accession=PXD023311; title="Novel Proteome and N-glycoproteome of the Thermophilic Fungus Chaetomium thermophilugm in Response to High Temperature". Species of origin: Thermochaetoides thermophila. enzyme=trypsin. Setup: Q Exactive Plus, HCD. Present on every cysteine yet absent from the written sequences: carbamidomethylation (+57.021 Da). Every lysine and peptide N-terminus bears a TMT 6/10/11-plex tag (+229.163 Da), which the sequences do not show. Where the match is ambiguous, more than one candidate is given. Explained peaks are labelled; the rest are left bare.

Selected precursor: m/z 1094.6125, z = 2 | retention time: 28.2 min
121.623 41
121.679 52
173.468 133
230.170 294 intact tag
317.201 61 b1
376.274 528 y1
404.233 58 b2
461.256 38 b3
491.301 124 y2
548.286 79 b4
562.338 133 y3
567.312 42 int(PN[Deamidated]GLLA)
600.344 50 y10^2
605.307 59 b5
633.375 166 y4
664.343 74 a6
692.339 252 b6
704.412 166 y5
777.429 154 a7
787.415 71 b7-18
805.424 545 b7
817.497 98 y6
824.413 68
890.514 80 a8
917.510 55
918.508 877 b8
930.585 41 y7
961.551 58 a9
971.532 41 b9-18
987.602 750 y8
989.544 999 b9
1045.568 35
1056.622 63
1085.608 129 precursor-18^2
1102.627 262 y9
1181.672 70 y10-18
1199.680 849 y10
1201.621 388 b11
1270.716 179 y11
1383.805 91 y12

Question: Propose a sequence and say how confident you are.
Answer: SSGSGSLLAPN[Deamidated]GLLAAADK
Match confidence: 99%

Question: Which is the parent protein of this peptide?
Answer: glutamine--fructose-6-phosphate transaminase (isomerizing) (CTHT_0003740, G0RZP9, Chaetomium thermophilum), residues 286 to 304.